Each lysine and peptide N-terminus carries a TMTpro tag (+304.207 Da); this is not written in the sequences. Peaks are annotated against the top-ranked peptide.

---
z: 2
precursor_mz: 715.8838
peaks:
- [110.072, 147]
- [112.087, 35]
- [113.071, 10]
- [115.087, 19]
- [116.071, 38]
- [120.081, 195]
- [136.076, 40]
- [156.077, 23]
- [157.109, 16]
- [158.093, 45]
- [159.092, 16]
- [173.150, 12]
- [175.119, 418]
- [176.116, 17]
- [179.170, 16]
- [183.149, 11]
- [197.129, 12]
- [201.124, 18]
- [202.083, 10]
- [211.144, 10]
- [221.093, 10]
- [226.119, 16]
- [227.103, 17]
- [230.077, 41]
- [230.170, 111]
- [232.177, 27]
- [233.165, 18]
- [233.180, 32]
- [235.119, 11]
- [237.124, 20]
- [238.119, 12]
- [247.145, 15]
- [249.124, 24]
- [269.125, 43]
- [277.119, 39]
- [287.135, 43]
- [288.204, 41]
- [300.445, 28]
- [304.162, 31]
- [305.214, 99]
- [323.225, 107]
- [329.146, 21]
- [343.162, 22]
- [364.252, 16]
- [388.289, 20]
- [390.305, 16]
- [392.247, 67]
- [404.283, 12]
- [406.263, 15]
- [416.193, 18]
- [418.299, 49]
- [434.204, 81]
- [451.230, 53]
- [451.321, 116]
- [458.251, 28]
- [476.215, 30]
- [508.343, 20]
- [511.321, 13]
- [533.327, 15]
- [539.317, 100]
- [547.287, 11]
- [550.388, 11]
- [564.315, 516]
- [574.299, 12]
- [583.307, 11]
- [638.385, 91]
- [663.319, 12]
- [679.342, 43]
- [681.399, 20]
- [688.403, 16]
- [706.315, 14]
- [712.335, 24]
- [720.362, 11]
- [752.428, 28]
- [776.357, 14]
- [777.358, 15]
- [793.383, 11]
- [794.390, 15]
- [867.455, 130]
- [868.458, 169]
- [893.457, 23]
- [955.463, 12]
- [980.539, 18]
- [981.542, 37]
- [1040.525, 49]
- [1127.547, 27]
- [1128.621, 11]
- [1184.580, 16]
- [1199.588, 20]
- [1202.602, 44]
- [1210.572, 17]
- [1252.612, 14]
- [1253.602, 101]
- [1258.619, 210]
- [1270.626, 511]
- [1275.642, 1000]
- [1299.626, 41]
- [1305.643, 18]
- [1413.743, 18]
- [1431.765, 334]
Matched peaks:
112.087 → imm. R-17
120.081 → imm. F
157.109 → y1-18
158.093 → y1-17
175.119 → y1
287.135 → y2-17
304.162 → y2
305.214 → tag ion
329.146 → int. VND
343.162 → int. NDI
364.252 → a1
392.247 → b1
434.204 → y3-17
451.230 → y3
476.215 → int. FVND
511.321 → a2
539.317 → b2
547.287 → y4-17
564.315 → y4
638.385 → b3
679.342 → y5
752.428 → b4
776.357 → y6-17
793.383 → y6
867.455 → b5
980.539 → b6
Proposed peptide: SFVNDIFER
Estimated confidence: 0.99
Mods: only the fixed ones; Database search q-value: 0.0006; Neutral mass: 1429.753 Da; Order taken from the database: none

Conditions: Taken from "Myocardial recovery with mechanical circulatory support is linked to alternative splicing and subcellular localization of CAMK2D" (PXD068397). Sample organism: Homo sapiens. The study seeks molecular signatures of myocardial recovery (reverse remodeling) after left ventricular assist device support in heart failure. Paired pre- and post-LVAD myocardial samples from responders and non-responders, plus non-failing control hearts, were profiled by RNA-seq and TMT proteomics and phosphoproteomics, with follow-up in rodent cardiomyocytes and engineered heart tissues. Digested with trypsin. Spectra were acquired on Q Exactive HF-X. Note that fragments of known charge are reported as if singly charged.